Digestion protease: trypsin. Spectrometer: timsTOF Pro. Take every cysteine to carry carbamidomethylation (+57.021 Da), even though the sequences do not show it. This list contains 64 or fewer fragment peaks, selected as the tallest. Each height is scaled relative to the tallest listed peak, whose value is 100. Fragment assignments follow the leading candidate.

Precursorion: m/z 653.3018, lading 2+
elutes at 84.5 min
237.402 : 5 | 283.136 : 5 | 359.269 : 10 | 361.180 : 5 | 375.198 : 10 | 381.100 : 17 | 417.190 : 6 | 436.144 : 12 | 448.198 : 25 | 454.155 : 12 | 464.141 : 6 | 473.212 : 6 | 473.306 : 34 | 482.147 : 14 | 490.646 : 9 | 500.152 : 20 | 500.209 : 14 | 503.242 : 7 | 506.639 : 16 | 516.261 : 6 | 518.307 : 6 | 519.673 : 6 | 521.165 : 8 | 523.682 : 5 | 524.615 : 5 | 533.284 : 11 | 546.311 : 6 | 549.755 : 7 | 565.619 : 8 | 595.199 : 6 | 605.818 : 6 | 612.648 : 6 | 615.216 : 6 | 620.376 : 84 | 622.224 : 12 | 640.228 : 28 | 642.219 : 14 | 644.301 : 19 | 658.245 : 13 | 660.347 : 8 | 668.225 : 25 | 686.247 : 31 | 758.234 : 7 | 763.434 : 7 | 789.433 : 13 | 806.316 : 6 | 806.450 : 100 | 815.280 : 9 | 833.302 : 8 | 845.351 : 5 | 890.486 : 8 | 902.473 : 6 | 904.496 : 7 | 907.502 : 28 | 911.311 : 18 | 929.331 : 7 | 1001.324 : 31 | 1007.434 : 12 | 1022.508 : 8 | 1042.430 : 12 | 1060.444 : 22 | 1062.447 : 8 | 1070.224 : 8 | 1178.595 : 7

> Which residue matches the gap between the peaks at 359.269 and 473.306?
The gap equals 114.037 and corresponds to asparagine (N), which has a residue mass of 114.043.

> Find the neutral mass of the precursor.
Neutral mass: 1304.589 Da; formula: (m/z − 1.00728) × 2.

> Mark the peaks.
359.269 y3 | 381.100 b4-H2O | 448.198 int. WFN | 473.306 y4 | 482.147 b5-H2O | 620.376 y5 | 644.301 prec-H2O 2+ | 658.245 a6 | 668.225 b6-H2O | 686.247 b6 | 789.433 y6-NH3 | 806.450 y6 | 833.302 b7 | 890.486 y7-NH3 | 907.502 y7 | 929.331 b8-H2O | 1042.430 b9-H2O | 1060.444 b9

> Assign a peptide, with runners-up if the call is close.
[Gln->pyro-Glu]-QGDDTWFNIVK
Probability: 0.99

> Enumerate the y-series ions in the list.
y3, y4, y5, y6 and y7.